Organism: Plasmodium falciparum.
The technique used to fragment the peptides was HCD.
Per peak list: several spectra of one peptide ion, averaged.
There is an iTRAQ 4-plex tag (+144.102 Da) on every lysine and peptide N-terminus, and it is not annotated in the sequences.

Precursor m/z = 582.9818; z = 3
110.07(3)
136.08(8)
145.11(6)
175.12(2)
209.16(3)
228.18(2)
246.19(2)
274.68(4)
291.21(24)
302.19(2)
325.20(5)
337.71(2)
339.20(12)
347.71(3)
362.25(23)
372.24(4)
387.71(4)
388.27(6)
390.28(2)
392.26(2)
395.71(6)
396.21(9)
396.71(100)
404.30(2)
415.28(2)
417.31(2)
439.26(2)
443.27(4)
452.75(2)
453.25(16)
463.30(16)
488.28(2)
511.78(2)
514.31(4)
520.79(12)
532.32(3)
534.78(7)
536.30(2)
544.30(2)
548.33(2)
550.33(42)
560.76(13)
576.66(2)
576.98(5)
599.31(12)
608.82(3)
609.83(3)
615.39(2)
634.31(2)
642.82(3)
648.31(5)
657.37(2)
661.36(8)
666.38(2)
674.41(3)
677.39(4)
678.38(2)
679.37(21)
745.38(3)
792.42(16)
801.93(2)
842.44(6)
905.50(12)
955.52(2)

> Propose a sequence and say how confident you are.
KMEDLYESTAK [confident]

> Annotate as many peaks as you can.
- immonium Y, 136.08
- whole tag, 145.11
- b_1++, 209.16
- b_2++, 274.68
- y_1+, 291.21
- b_3++, 339.20
- y_2+, 362.25
- b_4-H2O++, 387.71
- b_4++, 396.71
- b_1+, 417.31
- b_5++, 453.25
- y_3+, 463.30
- y_4-H2O+, 532.32
- b_6++, 534.78
- y_4+, 550.33
- b_7++, 599.31
- b_8-NH3++, 634.31
- b_8++, 642.82
- y_5-H2O+, 661.36
- b_3+, 677.39
- y_5+, 679.37
- b_4+, 792.42
- y_6+, 842.44
- b_5+, 905.50
- y_7+, 955.52

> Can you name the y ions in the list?
y1, y2, y3, y4, y5, y6 and y7.

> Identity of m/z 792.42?
What appears at m/z 792.42 is b_4+, namely the first 4 residues (KMED), charge 1+.

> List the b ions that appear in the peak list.
b1, b2, b3, b4, b5, b6, b7 and b8.